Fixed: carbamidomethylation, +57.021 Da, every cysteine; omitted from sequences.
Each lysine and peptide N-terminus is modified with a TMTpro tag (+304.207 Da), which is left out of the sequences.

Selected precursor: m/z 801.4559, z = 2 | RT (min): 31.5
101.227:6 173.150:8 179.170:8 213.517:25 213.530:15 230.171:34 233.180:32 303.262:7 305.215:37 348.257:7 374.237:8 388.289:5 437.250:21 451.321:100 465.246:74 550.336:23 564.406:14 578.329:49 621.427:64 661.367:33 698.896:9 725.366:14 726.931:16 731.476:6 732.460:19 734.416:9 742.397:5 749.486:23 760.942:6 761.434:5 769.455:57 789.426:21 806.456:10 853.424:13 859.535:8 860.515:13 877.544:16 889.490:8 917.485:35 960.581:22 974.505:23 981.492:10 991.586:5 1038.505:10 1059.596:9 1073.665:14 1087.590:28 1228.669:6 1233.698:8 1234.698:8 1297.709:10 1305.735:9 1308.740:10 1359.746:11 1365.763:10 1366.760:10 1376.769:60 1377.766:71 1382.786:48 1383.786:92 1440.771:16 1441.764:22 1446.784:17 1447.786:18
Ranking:
1. CLM[Oxidation]QQGIK: near certain
Molecular formula: C56[13C]14H122N14[15N]4O19S2
Calculated monoisotopic mass: 1600.8926 Da
Protein: Fermitin family homolog 3 (FERMT3, Q86UX7)
Position in protein: 235-242
Order not shown by the fragments: none
Fragment assignments: 305.215 tag ion, 437.250 a1, 451.321 y1, 465.246 b1, 550.336 a2, 564.406 y2, 578.329 b2, 621.427 y3, 661.367 b3-CH4SO, 725.366 b3, 731.476 y4-H2O, 732.460 y4-NH3, 749.486 y4, 769.455 parent-CH4SO++, 789.426 b4-CH4SO, 853.424 b4, 860.515 y5-NH3, 877.544 y5, 917.485 b5-CH4SO, 960.581 y6-CH4SO, 974.505 b6-CH4SO, 981.492 b5, 1038.505 b6, 1073.665 y7-CH4SO, 1087.590 b7-CH4SO

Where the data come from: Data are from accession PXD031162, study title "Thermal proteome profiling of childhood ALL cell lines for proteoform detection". The sample is from Homo sapiens. Proteolysis was carried out with trypsin. Acquisition details: instrument Q Exactive HF, fragmentation HCD.